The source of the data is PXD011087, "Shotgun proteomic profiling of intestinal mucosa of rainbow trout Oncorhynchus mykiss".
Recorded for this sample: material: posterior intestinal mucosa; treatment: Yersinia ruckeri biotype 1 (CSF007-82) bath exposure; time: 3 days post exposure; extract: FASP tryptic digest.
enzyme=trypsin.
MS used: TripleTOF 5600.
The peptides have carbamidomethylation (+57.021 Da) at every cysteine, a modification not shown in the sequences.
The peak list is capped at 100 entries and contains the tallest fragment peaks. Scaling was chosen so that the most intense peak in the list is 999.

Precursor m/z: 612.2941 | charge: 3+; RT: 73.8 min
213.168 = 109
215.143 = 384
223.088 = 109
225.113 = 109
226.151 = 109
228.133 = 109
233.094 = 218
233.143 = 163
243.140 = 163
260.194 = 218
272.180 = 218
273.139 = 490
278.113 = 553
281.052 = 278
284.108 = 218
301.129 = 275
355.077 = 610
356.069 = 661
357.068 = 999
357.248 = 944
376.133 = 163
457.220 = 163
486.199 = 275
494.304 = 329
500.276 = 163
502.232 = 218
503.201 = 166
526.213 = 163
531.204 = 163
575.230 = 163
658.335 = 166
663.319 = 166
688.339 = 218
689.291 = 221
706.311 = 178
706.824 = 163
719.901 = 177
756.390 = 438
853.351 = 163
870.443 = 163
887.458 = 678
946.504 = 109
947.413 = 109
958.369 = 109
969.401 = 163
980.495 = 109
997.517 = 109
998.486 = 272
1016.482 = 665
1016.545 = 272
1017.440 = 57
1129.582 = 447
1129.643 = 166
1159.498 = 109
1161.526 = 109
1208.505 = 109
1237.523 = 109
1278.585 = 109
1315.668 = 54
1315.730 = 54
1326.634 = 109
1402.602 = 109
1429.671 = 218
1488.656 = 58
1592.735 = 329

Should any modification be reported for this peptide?
No.

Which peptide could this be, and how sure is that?
  ELYNWLEMDFHPLK, probable, 90%

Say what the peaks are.
260.19 → y2
357.25 → y3
494.30 → y4
756.39 → y6
887.46 → y7
1016.48 → y8
1129.58 → y9
1315.67 → y10
658.34 → y10^2+
1429.67 → y11
1592.74 → y12
706.31 → b5
998.49 → y8-18
706.82 → y11-17^2+
502.23 → b4-18
503.20 → b4-17
689.29 → b5-17